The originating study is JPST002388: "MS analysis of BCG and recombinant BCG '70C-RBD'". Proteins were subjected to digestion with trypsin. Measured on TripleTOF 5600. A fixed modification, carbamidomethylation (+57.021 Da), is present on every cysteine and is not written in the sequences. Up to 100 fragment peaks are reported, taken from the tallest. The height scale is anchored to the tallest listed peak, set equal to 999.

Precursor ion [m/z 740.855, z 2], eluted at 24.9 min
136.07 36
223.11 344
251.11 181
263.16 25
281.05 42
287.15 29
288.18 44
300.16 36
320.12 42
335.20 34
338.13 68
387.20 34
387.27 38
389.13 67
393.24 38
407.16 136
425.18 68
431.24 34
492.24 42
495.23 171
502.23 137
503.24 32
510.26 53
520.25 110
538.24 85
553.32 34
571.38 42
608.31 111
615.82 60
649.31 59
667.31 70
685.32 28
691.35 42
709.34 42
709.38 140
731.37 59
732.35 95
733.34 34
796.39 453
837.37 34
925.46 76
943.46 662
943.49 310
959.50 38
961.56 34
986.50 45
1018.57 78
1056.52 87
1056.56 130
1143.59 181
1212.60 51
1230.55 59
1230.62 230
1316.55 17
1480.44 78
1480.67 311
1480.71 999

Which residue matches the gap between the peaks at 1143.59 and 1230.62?
The residue mass of serine (S) is 87.03, which matches the gap of 87.03.

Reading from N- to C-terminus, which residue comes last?
Lysine (K).

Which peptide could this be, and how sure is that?
SYSSIFSTLCSTK
Posterior probability: 0.99

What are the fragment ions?
335.20 -> y(3); 495.23 -> y(4); 608.31 -> y(5); 709.34 -> y(6); 796.39 -> y(7); 943.46 -> y(8); 1056.56 -> y(9); 1143.59 -> y(10); 1230.62 -> y(11); 615.82 -> y(11)^2+; 251.11 -> b(2); 338.13 -> b(3); 425.18 -> b(4); 538.24 -> b(5); 685.32 -> b(6); 986.50 -> b(9); 691.35 -> y(6)-H2O; 925.46 -> y(8)-H2O; 1212.60 -> y(11)-H2O; 407.16 -> b(4)-H2O; 520.25 -> b(5)-H2O; 667.31 -> b(6)-H2O; 223.11 -> a(2); 732.35 -> precursor-NH3^2+; 1480.71 -> precursor; 136.07 -> immonium Y

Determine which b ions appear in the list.
b2, b3, b4, b5, b6 and b9.

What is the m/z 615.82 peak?
m/z 615.82, ion y(11)^2+, the last 11 residues (SSIFSTLCSTK), charge 2+.